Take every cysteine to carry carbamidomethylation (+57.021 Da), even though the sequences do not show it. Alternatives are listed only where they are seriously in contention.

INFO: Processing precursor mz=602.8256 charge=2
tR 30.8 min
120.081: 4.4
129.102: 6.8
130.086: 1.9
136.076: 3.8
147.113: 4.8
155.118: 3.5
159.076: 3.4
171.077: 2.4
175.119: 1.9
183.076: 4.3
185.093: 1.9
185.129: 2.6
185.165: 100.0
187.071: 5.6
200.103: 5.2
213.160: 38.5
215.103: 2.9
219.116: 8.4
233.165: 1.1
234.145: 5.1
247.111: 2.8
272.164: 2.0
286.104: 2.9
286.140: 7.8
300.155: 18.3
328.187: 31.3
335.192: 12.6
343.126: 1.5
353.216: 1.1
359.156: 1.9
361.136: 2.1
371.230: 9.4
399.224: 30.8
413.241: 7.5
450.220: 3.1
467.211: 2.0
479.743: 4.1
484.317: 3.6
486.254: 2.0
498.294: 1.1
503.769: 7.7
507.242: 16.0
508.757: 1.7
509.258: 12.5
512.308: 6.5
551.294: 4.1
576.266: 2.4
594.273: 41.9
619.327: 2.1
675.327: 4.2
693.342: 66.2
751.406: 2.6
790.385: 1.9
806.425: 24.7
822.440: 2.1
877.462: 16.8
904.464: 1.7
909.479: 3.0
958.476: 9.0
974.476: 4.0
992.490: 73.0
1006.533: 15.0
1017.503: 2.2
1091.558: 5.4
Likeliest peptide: LVDAIVSGDTSK (99%)
Mods: none | Theoretical neutral mass: 1203.6347 Da | Mass error: +1.6 ppm | Intensity explained: 81% | From protein: Receptor-interacting serine/threonine-protein kinase 4 (RIPK4, P57078) | Location: 458-469 | Protein's organism: Homo sapiens | Neutral mass: 1203.637 Da
Ions assigned:
| m/z | ion |
|---|---|
| 129.102 | y1-H2O |
| 130.086 | y1-NH3 |
| 147.113 | y1 |
| 159.076 | int(DA-CO) |
| 185.129 | int(AI) |
| 185.165 | a2 |
| 187.071 | int(DA) |
| 213.160 | b2 |
| 215.103 | int(VD) |
| 234.145 | y2 |
| 286.140 | int(VDA) |
| 300.155 | int(DAI) |
| 328.187 | b3 |
| 335.192 | y3 |
| 359.156 | int(VSGD) |
| 361.136 | int(SGDT) |
| 371.230 | a4 |
| 399.224 | b4 |
| 450.220 | y4 |
| 507.242 | y5 |
| 512.308 | b5 |
| 576.266 | y6-H2O |
| 594.273 | y6 |
| 675.327 | y7-H2O |
| 693.342 | y7 |
| 806.425 | y8 |
| 877.462 | y9 |
| 974.476 | y10-H2O |
| 992.490 | y10 |
| 1091.558 | y11 |

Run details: Organism(s): Homo sapiens. Experimental condition: strain: HEK293T; medium: DMEM with 10% fetal calf serum and 2 mM glutamine; method: Q Exactive, HCD, label-free. The sample was digested using trypsin. Fragmentation: HCD.